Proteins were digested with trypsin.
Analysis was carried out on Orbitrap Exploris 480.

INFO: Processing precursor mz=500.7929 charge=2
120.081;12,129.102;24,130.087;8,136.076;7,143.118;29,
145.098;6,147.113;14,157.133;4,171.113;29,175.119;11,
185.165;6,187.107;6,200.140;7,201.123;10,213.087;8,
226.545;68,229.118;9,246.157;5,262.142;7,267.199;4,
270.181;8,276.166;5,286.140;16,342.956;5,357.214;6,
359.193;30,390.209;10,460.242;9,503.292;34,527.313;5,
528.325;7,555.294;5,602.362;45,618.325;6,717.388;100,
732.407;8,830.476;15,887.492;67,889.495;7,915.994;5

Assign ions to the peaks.
y1+ 175.119, y2+ 276.166, y3+ 390.209, y4+ 503.292, y5+ 602.362, y6+ 717.388, y7+ 830.476, y8+ 887.492, b2+ 171.113, a2+ 143.118, internal ID-CO 201.123, internal ID 229.118, internal GID 286.140

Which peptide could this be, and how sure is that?
LGIDVLNTR (0.99)

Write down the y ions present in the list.
y1, y2, y3, y4, y5, y6, y7 and y8.